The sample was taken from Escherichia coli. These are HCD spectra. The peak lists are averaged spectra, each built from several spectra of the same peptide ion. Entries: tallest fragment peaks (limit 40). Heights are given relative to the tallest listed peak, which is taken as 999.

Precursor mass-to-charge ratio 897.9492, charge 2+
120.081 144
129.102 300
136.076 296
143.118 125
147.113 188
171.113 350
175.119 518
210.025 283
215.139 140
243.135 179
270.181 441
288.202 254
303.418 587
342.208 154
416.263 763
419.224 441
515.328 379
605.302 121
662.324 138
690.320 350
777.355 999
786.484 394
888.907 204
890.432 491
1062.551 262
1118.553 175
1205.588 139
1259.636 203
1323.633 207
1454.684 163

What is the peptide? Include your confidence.
GLVAMNM[+15.9949]M[+15.9949]EGTLVQIR - very high

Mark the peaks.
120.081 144 ?
129.102 300 ?
136.076 296 ?
143.118 125 a(2)+
147.113 188 ?
171.113 350 b(2)+
175.119 518 y(1)+
210.025 283 ?
215.139 140 int TL
243.135 179 ?
270.181 441 b(3)+
288.202 254 y(2)+
303.418 587 ?
342.208 154 ?
416.263 763 y(3)+
419.224 441 ?
515.328 379 y(4)+
605.302 121 y(10)++
662.324 138 y(11)++
690.320 350 ?
777.355 999 ?
786.484 394 y(7)+
888.907 204 ?
890.432 491 ?
1062.551 262 y(9)+
1118.553 175 ?
1205.588 139 ?
1259.636 203 y(11)-CH4SO+
1323.633 207 y(11)+
1454.684 163 y(12)+

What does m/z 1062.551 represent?
The peak at m/z 1062.551 comes from y(9)+, that is, the last 9 residues (MEGTLVQIR), charge 1+.

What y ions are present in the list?
y1, y2, y3, y4, y7, y9, y10, y11 and y12.